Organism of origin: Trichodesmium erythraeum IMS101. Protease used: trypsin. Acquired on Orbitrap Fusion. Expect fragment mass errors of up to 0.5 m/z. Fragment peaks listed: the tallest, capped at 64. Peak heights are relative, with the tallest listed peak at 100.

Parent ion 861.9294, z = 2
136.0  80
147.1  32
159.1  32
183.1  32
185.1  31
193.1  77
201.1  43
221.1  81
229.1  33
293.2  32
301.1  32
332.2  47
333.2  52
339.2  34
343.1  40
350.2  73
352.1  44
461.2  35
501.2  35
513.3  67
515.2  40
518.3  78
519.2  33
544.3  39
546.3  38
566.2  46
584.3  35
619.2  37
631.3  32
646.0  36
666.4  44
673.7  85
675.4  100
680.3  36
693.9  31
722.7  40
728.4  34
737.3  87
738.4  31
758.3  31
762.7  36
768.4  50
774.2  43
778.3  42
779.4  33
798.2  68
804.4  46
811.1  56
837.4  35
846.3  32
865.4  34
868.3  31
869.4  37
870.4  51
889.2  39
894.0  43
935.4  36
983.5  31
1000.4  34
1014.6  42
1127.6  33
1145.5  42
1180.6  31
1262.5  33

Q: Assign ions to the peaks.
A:
ion	m/z
y1 +K	147.1
y3 +GQ	332.2
y4 +W	518.3
y5 +L	631.3
y6 +H	768.4
y7 +T	869.4
y9 +YI	1145.5
b2 +GY	221.1
b3 +E	350.2
a2	193.1
immonium Y	136.0
immonium W	159.1
y4 isotope	519.2

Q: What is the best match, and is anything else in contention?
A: GYEVEYITHLWGQK (99%)